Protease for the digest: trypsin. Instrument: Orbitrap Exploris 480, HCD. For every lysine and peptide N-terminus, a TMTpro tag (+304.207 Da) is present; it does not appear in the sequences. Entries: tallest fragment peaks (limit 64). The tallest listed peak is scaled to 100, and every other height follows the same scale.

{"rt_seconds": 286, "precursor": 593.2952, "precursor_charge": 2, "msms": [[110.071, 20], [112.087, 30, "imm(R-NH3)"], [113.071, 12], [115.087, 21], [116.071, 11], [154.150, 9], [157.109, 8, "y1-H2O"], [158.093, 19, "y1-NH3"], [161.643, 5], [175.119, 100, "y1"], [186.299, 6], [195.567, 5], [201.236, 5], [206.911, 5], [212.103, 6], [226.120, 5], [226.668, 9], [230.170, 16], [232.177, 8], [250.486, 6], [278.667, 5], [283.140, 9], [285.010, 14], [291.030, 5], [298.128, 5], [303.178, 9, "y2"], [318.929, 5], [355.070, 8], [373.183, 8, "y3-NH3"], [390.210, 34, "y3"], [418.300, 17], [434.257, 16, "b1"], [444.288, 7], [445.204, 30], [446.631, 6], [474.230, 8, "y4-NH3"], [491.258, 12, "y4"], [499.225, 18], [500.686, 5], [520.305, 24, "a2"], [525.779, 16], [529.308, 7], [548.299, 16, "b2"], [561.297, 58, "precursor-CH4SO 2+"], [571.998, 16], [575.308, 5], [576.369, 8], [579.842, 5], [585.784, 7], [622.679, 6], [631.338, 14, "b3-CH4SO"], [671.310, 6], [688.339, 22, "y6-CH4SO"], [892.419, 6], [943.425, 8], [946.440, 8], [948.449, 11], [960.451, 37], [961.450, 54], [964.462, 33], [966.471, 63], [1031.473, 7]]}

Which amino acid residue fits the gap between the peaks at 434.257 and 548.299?
The gap is 114.042, which matches asparagine (N), residue mass 114.043.

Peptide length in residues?
The peptide is 7 residues long.

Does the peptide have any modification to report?
Yes. Reportable: oxidation on M3.

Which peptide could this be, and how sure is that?
ENM[Oxidation]TSQR
Posterior probability: 0.99